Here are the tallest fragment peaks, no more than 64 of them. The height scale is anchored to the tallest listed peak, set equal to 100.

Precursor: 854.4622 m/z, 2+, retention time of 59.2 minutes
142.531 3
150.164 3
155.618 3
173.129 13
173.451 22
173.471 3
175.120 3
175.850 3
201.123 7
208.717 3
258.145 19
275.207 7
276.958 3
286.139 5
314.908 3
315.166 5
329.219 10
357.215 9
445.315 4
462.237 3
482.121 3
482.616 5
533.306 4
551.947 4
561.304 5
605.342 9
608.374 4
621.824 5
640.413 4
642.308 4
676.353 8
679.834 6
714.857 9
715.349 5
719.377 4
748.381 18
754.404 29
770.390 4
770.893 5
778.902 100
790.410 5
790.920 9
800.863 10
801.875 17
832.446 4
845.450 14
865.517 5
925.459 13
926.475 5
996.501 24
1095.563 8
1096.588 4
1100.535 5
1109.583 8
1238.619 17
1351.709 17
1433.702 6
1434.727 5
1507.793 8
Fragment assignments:
  173.129 a2
  201.123 b2
  258.145 b3
  275.207 y2
  329.219 a4
  357.215 b4
  445.315 y4
  608.374 y5
  676.353 y11²⁺
  754.404 y13²⁺
  845.450 prec-H2O²⁺
  865.517 y7
  1100.535 b10
  1109.583 y9
  1238.619 y10
  1351.709 y11
  1433.702 b13
  1507.793 y13
Rank 1: TVGVIEEDKEYGIKK
Confidence in the match: 0.99
Mods: none
Calculated monoisotopic mass: 1706.9091 Da
Error: +0.5 ppm
Intensity explained: 35%
Bond coverage: 9 of 14
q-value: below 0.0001
Neutral mass: 1706.910 Da

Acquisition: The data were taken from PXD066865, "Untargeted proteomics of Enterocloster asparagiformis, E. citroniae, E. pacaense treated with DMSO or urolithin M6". Sample conditions: material: cell lysate; treatment: vehicle (DMSO); time: 4 h. Digestion protease: trypsin. MS/MS acquired on Orbitrap Fusion.